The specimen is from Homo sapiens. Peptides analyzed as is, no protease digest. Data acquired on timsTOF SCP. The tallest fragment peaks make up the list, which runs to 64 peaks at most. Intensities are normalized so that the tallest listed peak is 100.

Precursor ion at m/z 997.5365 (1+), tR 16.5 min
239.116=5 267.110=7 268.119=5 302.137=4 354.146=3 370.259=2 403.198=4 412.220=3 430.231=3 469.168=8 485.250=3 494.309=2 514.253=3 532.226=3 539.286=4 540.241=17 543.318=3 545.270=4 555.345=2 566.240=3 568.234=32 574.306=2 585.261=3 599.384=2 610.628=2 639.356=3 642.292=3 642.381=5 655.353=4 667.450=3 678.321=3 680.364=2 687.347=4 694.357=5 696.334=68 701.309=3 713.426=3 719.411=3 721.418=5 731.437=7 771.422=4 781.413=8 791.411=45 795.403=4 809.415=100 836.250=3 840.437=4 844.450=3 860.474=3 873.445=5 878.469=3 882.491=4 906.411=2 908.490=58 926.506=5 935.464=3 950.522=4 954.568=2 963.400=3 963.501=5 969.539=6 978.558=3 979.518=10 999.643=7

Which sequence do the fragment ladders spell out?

The uncharged mass of the precursor at m/z 997.5365 (1+) is 996.529 Da.

b series, N-terminal residue first, counted from a proton (1.007):
b2 267.110: +266.103 = a mass that would fit E + H
b3 354.146: +87.036 = S
b4 469.168: +115.022 = D
b5 568.234: +99.066 = V
b6 696.334: +128.100 = K
b7 809.415: +113.081 = L/I
b8 908.490: +99.075 = V
Subtract the last b ion from the whole peptide (MH+, less water): 71.04 = A

Combined: <gap 266.103>SDVKLVA. These steps give only the mass of each gap. L stands for leucine or isoleucine, which have the same mass.

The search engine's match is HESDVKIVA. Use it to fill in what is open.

- HE: calculated 266.102, observed 266.103
The whole peptide comes to 996.524 Da, against 996.529 measured.

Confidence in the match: confident, 99%
Interpreted peaks: 809.415 b7, 696.334 b6, 908.490 b8, 791.411 b7-18, 568.234 b5, 540.241 a5, 979.518 precursor-18, 469.168 b4, 781.413 a7, 267.110 b2, 731.437 y7, 239.116 a2, 302.137 int SDV, 713.426 y7-18, 430.231 int SDVK, 860.474 y8, 678.321 b6-18, 354.146 b3